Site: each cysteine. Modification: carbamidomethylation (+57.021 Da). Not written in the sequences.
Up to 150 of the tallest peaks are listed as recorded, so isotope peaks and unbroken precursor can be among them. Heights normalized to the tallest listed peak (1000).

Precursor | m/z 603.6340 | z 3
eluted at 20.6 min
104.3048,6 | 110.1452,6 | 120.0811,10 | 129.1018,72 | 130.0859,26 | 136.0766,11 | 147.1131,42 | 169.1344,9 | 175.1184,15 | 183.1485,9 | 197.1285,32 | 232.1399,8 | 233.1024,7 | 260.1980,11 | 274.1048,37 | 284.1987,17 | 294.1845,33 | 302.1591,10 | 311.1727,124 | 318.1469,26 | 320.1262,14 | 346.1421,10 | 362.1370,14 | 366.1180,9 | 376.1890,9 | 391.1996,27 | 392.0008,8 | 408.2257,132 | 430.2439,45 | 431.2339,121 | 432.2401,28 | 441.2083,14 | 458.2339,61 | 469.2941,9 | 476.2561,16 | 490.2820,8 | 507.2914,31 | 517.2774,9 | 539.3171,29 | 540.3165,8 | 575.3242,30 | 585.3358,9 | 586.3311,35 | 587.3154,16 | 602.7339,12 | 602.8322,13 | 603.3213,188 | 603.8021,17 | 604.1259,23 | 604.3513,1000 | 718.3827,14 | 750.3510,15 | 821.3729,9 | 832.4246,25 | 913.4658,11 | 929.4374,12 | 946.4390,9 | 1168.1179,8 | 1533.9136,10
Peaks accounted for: y(1)-H2O = 129.1018, y(1)-NH3 = 130.0859, y(1) = 147.1131, y(2) = 260.1980, b(5)^2+ = 302.1591, y(4) = 490.2820, b(5)-CH4SO = 539.3171, b(5)-CH4SO 13C = 540.3165, y(5)-H2O = 586.3311, y(5)-NH3 = 587.3154, y(6) = 718.3827, b(6) = 750.3510, y(7) = 832.4246, y(8)-NH3 = 929.4374
Candidate: KIDM[Oxidation]VM[Oxidation]INNNNTELK
How sure: confident, 99%
Other candidates: none found
Chemical formula: C74H129N21O27S2; Calculated mass: 1807.8808 Da; Precursor mass error: -0.4 ppm; Intensity explained: 13%; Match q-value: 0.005; Organism: Bacillus subtilis; Measured neutral mass: 1807.880 Da

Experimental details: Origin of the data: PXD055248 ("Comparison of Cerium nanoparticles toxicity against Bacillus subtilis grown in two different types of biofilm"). Sample organism: Bacillus subtilis. Cell pellets lysed in urea/CTAB buffer, proteins embedded in photopolymerised polyacrylamide plugs, reduced, alkylated, in-gel trypsin digestion; nanoLC C18 (nanoACQUITY) coupled to Q Exactive Plus, positive mode, top-10 data-dependent HCD. The sample: strain: NCIB3610. The proteins were cleaved with trypsin.